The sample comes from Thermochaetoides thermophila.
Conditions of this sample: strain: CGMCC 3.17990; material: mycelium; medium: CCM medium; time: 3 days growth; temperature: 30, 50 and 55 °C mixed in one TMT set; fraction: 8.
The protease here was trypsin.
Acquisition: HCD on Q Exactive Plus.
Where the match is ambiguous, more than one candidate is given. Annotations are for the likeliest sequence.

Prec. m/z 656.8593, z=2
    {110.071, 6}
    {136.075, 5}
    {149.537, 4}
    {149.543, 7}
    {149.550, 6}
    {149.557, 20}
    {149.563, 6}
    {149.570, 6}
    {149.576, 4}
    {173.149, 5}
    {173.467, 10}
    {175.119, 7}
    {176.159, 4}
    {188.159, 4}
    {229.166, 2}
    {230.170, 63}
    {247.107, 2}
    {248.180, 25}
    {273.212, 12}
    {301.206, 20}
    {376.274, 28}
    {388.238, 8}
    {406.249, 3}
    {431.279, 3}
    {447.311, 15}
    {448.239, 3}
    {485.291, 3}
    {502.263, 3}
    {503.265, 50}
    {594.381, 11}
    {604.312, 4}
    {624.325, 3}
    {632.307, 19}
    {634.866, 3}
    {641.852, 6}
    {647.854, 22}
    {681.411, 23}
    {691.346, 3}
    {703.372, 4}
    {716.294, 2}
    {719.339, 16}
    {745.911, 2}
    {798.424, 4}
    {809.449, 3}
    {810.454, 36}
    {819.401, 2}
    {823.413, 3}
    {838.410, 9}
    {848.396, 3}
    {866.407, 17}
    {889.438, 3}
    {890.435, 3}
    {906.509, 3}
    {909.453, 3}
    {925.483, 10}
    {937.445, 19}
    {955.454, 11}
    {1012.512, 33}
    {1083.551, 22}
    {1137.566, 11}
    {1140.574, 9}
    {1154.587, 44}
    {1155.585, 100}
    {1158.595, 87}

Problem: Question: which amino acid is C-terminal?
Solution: K = lysine.

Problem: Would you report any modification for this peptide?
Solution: Yes, as follows: a TMT 6/10/11-plex tag on the N-terminus and a TMT 6/10/11-plex tag on K8.

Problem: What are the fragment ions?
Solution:
- whole tag, 230.170
- a1, 273.212
- b1, 301.206
- y1, 376.274
- b2, 388.238
- y2, 447.311
- b3, 503.265
- y3, 594.381
- a4, 604.312
- b4, 632.307
- precursor-H2O^2+, 647.854
- y4, 681.411
- a5, 691.346
- b5, 719.339
- y5, 810.454
- a6, 838.410
- b6-H2O, 848.396
- b6, 866.407
- a7, 909.453
- y6, 925.483
- b7, 937.445
- y7, 1012.512

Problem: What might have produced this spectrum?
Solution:
#1 [TMT6plex]-ASDESFAK[TMT6plex] (confidence 99%)

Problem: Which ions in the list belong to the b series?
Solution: b1, b2, b3, b4, b5, b6 and b7.

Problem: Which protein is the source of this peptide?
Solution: Prephenate dehydrogenase [NADP(+)] (CTHT_0027030, G0S6V7, Chaetomium thermophilum), residues 167 to 174.

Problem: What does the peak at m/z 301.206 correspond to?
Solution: The peak at m/z 301.206 belongs to b1, i.e. the first residue (A), charge 1+.

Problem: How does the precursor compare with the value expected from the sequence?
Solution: Calculation gives m/z 656.8611, hence an error of -2.7 ppm.